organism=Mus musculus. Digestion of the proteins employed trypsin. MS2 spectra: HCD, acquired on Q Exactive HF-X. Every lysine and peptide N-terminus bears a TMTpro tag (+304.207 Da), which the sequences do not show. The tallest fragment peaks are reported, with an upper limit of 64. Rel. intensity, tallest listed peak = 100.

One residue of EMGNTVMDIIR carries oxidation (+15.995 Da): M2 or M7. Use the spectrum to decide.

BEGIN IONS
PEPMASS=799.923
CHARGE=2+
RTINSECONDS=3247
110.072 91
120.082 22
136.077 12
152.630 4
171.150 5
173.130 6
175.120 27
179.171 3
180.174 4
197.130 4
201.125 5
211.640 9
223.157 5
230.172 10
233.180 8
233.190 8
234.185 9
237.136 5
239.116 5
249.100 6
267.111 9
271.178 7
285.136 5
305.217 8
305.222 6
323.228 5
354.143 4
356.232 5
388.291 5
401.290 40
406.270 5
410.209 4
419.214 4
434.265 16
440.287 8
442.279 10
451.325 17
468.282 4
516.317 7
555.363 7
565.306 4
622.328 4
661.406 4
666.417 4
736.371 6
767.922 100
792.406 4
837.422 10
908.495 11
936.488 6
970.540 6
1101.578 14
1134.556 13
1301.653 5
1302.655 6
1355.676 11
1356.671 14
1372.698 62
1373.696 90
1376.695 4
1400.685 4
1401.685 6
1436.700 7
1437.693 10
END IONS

Site: M7. Peptide: EMGNTVM(ox)DIIR. When tested against b(4) at 736.371, b(5) at 837.422 and b(6) at 936.488, the placement at M7 holds and the placement at M2 does not.

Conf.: firm, 99%
Explained peaks: 175.120 y(1), 271.178 y(2)-NH3, 305.217 tag ion, 401.290 y(3), 406.270 a(1), 434.265 b(1), 516.317 y(4), 565.306 b(2), 622.328 b(3), 736.371 b(4), 767.922 p-CH4SO²⁺, 837.422 b(5), 908.495 a(6), 936.488 b(6), 970.540 y(9)-CH4SO, 1101.578 y(10)-CH4SO, 1134.556 b(8)-CH4SO